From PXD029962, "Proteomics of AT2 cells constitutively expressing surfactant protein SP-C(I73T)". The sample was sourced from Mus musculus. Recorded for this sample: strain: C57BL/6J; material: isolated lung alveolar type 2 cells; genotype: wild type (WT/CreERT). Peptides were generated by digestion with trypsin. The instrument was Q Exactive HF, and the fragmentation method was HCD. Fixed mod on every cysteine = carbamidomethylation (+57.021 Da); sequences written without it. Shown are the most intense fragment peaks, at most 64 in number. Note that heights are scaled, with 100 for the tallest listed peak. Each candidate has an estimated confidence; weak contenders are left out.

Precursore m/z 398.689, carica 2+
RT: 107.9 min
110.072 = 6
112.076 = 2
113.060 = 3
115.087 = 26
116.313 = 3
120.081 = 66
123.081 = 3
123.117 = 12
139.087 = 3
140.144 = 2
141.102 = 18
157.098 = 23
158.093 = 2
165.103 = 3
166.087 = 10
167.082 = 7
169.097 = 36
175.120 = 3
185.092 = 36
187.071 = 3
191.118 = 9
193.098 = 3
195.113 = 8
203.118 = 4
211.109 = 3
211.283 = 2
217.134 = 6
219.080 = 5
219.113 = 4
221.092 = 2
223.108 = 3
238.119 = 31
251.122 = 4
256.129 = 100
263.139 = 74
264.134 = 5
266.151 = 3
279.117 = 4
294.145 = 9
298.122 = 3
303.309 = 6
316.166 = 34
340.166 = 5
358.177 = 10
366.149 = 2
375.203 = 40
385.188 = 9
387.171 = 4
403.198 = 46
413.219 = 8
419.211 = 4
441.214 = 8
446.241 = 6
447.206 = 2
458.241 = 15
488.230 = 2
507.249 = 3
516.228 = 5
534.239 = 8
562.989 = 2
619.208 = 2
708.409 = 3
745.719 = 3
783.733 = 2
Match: SPAFMPF
Assignment confidence: probable
Molecular formula: C39H53N7O9S | Calculated mass: 795.3625 Da | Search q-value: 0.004 | Organism: Mus musculus | Neutral mass: 795.363 Da
Identified fragments: 120.08 [imm F] | 141.10 [internal PA-CO] | 157.10 [a2] | 166.09 [y1] | 167.08 [b2-H2O] | 169.10 [internal PA] | 185.09 [b2] | 191.12 [internal AF-CO] | 219.11 [internal AF] | 238.12 [b3-H2O] | 251.12 [internal FM-CO] | 256.13 [b3] | 263.14 [y2] | 279.12 [internal FM] | 316.17 [internal PAF] | 375.20 [a4] | 385.19 [b4-H2O] | 403.20 [b4] | 447.21 [internal PAFM] | 516.23 [b5-H2O] | 534.24 [b5]